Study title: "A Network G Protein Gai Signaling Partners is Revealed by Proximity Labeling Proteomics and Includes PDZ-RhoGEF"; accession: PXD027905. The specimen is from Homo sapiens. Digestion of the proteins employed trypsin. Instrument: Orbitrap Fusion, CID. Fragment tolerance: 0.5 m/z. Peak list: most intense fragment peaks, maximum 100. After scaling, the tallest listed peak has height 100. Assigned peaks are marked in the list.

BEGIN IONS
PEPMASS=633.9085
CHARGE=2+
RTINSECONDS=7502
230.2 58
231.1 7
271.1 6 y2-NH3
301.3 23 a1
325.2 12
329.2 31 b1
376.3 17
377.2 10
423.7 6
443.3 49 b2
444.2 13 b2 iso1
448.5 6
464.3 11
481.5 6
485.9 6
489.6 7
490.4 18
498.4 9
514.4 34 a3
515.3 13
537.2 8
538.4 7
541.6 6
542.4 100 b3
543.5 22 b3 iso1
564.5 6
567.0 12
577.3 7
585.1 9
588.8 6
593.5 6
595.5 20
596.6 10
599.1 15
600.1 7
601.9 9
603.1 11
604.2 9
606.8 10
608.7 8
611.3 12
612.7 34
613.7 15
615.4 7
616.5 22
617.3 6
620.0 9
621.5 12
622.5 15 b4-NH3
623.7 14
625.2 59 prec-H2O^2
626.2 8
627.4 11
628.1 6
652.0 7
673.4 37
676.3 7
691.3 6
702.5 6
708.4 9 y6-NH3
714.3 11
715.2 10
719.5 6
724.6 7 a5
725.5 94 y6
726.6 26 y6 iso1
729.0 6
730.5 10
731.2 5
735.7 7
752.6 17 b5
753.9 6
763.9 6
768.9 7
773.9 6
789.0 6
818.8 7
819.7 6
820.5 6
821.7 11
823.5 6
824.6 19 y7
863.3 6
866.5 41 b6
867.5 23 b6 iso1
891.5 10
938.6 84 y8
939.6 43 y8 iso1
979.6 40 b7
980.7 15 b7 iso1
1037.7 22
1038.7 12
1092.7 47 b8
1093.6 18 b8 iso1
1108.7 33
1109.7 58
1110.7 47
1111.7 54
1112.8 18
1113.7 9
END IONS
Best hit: (tmt)-VNVPLNIIR - very strong
Theoretical neutral mass: 1265.8022 Da | Matched intensity: 47% | Bond coverage: 7 of 8 | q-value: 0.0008 | Source protein: Interferon-inducible protein AIM2 (AIM2, O14862) | Location: 236-244 | Protein's organism: Homo sapiens